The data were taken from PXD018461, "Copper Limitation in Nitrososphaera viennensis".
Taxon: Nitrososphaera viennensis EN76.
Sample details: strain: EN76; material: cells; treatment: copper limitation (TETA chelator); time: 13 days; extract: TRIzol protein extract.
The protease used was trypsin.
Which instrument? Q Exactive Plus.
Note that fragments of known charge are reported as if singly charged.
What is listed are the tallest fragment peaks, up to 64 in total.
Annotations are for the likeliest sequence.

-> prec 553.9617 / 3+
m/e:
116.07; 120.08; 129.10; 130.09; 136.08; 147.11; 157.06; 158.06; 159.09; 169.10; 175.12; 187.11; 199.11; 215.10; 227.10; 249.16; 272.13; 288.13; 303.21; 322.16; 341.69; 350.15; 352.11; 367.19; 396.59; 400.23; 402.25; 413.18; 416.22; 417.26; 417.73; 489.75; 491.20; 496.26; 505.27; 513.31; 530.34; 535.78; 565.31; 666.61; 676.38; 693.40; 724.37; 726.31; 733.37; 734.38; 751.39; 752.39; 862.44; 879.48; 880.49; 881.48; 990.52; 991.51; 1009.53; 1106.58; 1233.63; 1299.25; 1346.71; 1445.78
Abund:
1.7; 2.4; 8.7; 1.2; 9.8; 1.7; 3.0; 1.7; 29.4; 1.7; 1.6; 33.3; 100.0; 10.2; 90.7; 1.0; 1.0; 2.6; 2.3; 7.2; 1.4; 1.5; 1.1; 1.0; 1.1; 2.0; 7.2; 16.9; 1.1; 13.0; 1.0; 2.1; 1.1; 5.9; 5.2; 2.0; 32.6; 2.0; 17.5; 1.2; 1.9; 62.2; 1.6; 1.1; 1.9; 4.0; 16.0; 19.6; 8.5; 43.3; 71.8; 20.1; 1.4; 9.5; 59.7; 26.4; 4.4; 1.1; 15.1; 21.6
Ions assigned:
mz,ion
116.07,y1+ +P
535.78,y9++
1233.63,y10+ +Y
1346.71,y11+ +L
1445.78,y12+ +V
215.10,b2+ +DV
199.11,y2-H2O+
187.11,a2+
136.08,immonium Y
Putative peptide: DVVLYPRDTDRLTP [fairly confident, 90%]
Monoisotopic mass: 1658.8628 Da | Mass error: +0.3 ppm | Bond coverage: 5 of 13 | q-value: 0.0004 | Organism: Nitrososphaera viennensis